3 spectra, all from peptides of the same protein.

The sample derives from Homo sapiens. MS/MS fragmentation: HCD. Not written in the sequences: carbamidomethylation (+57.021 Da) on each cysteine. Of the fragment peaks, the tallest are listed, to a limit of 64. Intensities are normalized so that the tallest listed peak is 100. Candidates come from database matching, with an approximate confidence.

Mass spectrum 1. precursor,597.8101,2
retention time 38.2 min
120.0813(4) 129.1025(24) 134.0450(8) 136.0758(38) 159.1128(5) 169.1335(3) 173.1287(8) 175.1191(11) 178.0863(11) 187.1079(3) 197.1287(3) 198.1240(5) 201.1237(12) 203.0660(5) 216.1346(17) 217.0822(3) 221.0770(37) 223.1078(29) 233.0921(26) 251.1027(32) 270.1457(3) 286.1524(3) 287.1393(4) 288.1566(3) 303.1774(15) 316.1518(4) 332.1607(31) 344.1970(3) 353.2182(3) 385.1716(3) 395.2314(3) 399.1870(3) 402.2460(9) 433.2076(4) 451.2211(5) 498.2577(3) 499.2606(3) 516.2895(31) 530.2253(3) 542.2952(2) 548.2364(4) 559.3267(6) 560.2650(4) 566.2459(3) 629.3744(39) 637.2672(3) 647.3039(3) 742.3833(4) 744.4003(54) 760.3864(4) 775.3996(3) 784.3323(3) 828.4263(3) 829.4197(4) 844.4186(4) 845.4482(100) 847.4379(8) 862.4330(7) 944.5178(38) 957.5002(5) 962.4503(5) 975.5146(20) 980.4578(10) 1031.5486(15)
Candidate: YSVTDLNVQR, confident, 99%
Labelled peaks:
120.0813(4) [?] 129.1025(24) [?] 134.0450(8) [?] 136.0758(38) [imm(Y)] 159.1128(5) [internal SV-CO] 169.1335(3) [?] 173.1287(8) [internal VT-CO] 175.1191(11) [y(1)+] 178.0863(11) [?] 187.1079(3) [internal SV] 197.1287(3) [?] 198.1240(5) [?] 201.1237(12) [internal VT] 203.0660(5) [?] 216.1346(17) [?] 217.0822(3) [internal TD] 221.0770(37) [?] 223.1078(29) [a(2)+] 233.0921(26) [b(2)-H2O+] 251.1027(32) [b(2)+] 270.1457(3) [internal SVT-H2O] 286.1524(3) [y(2)-NH3+] 287.1393(4) [?] 288.1566(3) [internal SVT] 303.1774(15) [y(2)+] 316.1518(4) [internal VTD] 332.1607(31) [b(3)-H2O+] 344.1970(3) [?] 353.2182(3) [?] 385.1716(3) [?] 395.2314(3) [?] 399.1870(3) [?] 402.2460(9) [y(3)+] 433.2076(4) [b(4)-H2O+] 451.2211(5) [b(4)+] 498.2577(3) [?] 499.2606(3) [y(4)-NH3+] 516.2895(31) [y(4)+] 530.2253(3) [?] 542.2952(2) [?] 548.2364(4) [b(5)-H2O+] 559.3267(6) [?] 560.2650(4) [?] 566.2459(3) [b(5)+] 629.3744(39) [y(5)+] 637.2672(3) [?] 647.3039(3) [?] 742.3833(4) [?] 744.4003(54) [y(6)+] 760.3864(4) [?] 775.3996(3) [?] 784.3323(3) [?] 828.4263(3) [y(7)-NH3+] 829.4197(4) [?] 844.4186(4) [?] 845.4482(100) [y(7)+] 847.4379(8) [?] 862.4330(7) [?] 944.5178(38) [y(8)+] 957.5002(5) [?] 962.4503(5) [?] 975.5146(20) [?] 980.4578(10) [?] 1031.5486(15) [y(9)+]

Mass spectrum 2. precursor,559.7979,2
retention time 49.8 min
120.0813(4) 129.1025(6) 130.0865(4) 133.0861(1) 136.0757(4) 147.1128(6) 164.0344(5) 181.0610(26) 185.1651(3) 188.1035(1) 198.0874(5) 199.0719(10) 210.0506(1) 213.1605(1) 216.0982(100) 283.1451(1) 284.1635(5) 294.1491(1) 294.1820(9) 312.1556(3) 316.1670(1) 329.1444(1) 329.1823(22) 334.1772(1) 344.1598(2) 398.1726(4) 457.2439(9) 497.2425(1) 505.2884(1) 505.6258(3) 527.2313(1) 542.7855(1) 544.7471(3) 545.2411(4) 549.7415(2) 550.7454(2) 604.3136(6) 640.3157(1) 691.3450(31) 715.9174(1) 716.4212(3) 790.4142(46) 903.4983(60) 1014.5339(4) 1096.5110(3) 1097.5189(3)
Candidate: SQIVSFYFK, confident, 99%
Labelled peaks:
120.0813(4) [imm(F)] 129.1025(6) [y(1)-H2O+] 130.0865(4) [y(1)-NH3+] 133.0861(1) [?] 136.0757(4) [imm(Y)] 147.1128(6) [y(1)+] 164.0344(5) [?] 181.0610(26) [?] 185.1651(3) [internal IV-CO] 188.1035(1) [a(2)+] 198.0874(5) [b(2)-H2O+] 199.0719(10) [b(2)-NH3+] 210.0506(1) [?] 213.1605(1) [internal IV] 216.0982(100) [b(2)+] 283.1451(1) [?] 284.1635(5) [?] 294.1491(1) [y(4)-NH3++] 294.1820(9) [y(2)+] 312.1556(3) [b(3)-NH3+] 316.1670(1) [internal VSF-H2O] 329.1444(1) [?] 329.1823(22) [b(3)+] 334.1772(1) [internal VSF] 344.1598(2) [?] 398.1726(4) [internal SFY] 457.2439(9) [y(3)+] 497.2425(1) [internal VSFY] 505.2884(1) [?] 505.6258(3) [?] 527.2313(1) [?] 542.7855(1) [?] 544.7471(3) [?] 545.2411(4) [internal SFYF] 549.7415(2) [?] 550.7454(2) [?] 604.3136(6) [y(4)+] 640.3157(1) [?] 691.3450(31) [y(5)+] 715.9174(1) [?] 716.4212(3) [?] 790.4142(46) [y(6)+] 903.4983(60) [y(7)+] 1014.5339(4) [y(8)-NH3+] 1096.5110(3) [?] 1097.5189(3) [?]

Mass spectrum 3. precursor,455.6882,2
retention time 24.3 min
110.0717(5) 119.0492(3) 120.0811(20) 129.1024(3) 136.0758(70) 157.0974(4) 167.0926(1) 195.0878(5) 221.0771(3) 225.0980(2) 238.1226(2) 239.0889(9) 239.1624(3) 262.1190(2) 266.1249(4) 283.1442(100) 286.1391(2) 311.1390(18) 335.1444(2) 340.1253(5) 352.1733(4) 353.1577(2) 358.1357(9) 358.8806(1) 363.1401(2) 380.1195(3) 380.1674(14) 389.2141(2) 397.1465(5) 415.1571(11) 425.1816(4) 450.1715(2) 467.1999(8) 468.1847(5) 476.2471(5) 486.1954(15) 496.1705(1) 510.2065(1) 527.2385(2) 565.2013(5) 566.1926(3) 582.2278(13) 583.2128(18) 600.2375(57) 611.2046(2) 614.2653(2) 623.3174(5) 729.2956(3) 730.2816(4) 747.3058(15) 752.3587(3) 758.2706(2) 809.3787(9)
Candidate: YFNAGHSD, confident, 99%
Labelled peaks:
110.0717(5) [imm(H)] 119.0492(3) [?] 120.0811(20) [imm(F)] 129.1024(3) [?] 136.0758(70) [imm(Y)] 157.0974(4) [?] 167.0926(1) [internal GH-CO] 195.0878(5) [internal GH] 221.0771(3) [y(2)+] 225.0980(2) [internal HS] 238.1226(2) [?] 239.0889(9) [?] 239.1624(3) [?] 262.1190(2) [internal FN] 266.1249(4) [internal AGH] 283.1442(100) [a(2)+] 286.1391(2) [?] 311.1390(18) [b(2)+] 335.1444(2) [?] 340.1253(5) [y(3)-H2O+] 352.1733(4) [?] 353.1577(2) [internal AGHS] 358.1357(9) [y(3)+] 358.8806(1) [?] 363.1401(2) [?] 380.1195(3) [?] 380.1674(14) [b(7)-H2O++] 389.2141(2) [?] 397.1465(5) [y(4)-H2O+] 415.1571(11) [y(4)+] 425.1816(4) [b(3)+] 450.1715(2) [?] 467.1999(8) [?] 468.1847(5) [y(5)-H2O+] 476.2471(5) [?] 486.1954(15) [y(5)+] 496.1705(1) [?] 510.2065(1) [?] 527.2385(2) [?] 565.2013(5) [?] 566.1926(3) [?] 582.2278(13) [y(6)-H2O+] 583.2128(18) [y(6)-NH3+] 600.2375(57) [y(6)+] 611.2046(2) [?] 614.2653(2) [?] 623.3174(5) [?] 729.2956(3) [y(7)-H2O+] 730.2816(4) [y(7)-NH3+] 747.3058(15) [y(7)+] 752.3587(3) [?] 758.2706(2) [?] 809.3787(9) [?]

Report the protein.
Interferon gamma (IFNG, P01579).

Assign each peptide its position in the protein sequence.
YFNAGHSD (37-44), SQIVSFYFK (70-78), YSVTDLNVQR (121-130).

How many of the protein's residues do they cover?
The coverage comes to 27 of 166 residues, or 16%.